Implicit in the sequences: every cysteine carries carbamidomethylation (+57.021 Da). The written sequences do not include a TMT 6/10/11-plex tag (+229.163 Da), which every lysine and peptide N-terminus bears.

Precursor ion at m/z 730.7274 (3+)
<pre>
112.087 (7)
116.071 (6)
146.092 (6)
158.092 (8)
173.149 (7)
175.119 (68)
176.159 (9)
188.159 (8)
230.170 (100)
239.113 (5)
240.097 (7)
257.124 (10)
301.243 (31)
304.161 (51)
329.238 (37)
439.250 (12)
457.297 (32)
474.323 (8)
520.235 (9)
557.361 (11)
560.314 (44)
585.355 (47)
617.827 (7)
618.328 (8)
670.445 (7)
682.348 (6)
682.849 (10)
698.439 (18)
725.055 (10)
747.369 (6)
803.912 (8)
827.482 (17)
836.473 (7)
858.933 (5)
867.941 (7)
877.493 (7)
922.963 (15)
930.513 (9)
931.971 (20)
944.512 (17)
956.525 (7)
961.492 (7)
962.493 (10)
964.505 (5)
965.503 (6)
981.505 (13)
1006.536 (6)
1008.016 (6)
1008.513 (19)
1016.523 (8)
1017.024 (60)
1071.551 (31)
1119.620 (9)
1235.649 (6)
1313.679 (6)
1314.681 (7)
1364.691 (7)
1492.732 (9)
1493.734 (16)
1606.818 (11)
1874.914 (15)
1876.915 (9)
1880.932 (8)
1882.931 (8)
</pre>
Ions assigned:
112.09  immonium R-NH3
158.09  y1-NH3
175.12  y1
230.17  whole tag
257.12  internal-QQ
301.24  a1
304.16  y2
329.24  b1
439.25  y5++
457.30  b2
520.24  y4
557.36  a3
560.31  y7++
585.36  b3
617.83  y8++
618.33  y8++ isotope
670.45  a4
682.35  y9++
682.85  y9++ isotope
698.44  b4
725.06  precursor-NH3+++
827.48  b5
858.93  y12-NH3++
877.49  y5
922.96  y13-NH3++
956.53  b6
1006.54  y6
1071.55  b7
1119.62  y7
1313.68  b9
1314.68  b9 isotope
1492.73  y10
1493.73  y10 isotope
Top candidate: VQQIEEDLEKSEER
How sure: very high
Mods: only the fixed ones; Formula: C87[13C]8H158N22[15N]2O34; Theoretical neutral mass: 2189.1581 Da; Share of listed intensity explained: 67%; Bond coverage: 12 of 13; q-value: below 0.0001; Protein match: Tropomyosin-2 (Tm2, P09491); Residues whose order the peaks leave open: S11-E12

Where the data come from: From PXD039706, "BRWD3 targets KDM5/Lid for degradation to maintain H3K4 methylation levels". The sample originates from Drosophila melanogaster. Protease used: trypsin. Run on Orbitrap Fusion, fragmented with HCD.